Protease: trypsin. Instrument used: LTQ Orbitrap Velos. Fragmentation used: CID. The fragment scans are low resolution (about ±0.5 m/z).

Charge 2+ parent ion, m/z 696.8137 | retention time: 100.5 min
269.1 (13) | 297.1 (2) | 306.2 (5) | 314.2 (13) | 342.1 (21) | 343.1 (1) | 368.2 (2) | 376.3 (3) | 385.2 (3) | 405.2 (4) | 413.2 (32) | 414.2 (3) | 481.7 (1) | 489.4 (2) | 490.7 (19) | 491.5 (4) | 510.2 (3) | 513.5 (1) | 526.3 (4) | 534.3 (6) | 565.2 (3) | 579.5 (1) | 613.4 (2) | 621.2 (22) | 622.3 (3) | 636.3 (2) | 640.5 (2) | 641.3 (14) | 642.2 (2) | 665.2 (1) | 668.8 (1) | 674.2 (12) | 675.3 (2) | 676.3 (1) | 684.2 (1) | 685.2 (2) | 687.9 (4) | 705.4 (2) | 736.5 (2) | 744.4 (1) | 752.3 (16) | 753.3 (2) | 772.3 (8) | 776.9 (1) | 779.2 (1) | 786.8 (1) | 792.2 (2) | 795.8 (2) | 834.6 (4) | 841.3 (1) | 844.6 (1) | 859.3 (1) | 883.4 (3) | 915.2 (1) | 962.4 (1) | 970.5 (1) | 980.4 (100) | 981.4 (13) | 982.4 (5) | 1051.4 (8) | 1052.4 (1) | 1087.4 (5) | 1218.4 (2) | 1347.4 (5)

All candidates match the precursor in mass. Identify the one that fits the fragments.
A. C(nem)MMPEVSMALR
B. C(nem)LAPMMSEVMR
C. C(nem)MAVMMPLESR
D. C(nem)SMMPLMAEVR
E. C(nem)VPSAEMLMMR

B (C(nem)LAPMMSEVMR).

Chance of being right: 0.99
Labelled peaks: y(2) = 306.2, a(2) = 314.2, b(2) = 342.1, a(3) = 385.2, y(3) = 405.2, b(3) = 413.2, b(3)+i = 414.2, y(8)²⁺ = 490.7, b(4) = 510.2, y(9)²⁺ = 526.3, y(4) = 534.3, y(5) = 621.2, y(5)+i = 622.3, b(5) = 641.3, b(5)+i = 642.2, parent-H2O²⁺ = 687.9, y(6) = 752.3, y(6)+i = 753.3, b(6) = 772.3, b(7) = 859.3, y(7) = 883.4, y(8) = 980.4, y(8)+i = 981.4, y(9) = 1051.4, y(9)+i = 1052.4, b(9) = 1087.4, b(10) = 1218.4